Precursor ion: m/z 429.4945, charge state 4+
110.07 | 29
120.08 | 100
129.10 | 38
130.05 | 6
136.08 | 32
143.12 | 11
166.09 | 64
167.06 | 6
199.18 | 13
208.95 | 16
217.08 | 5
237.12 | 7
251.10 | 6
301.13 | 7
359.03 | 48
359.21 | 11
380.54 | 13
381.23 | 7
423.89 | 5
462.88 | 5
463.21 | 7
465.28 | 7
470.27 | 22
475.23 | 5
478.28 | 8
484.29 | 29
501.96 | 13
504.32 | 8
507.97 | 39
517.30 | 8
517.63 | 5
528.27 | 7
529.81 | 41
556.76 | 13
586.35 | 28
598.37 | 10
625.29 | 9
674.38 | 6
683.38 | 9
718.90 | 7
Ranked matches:
1) VVRDKHTKESKGIAF [high, 90%]
PTMs: none; Calculated monoisotopic mass: 1713.9526 Da; Precursor mass error: -2.2 ppm; Bond coverage: 5 of 14; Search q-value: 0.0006; Neutral mass: 1713.949 Da; Order not shown by the fragments: V1-D4, H6-G12
Interpreted peaks: immonium H = 110.07, immonium F = 120.08, y1 = 166.09, y2 = 237.12, b6-H2O++ = 359.21, b4 = 470.27, b14+++ = 517.30, b5 = 598.37, b12-H2O++ = 674.38, b12++ = 683.38

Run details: Sample origin: Homo sapiens. Sample details: material: prefrontal cortex, sarkosyl-insoluble filament extract; clinical group: FTLD-TDP type C; extract: sarkosyl-insoluble, chymotrypsin digest; fraction: 4. Peptides were generated by digestion with chymotrypsin. How were the spectra acquired? On Q Exactive Plus, using HCD.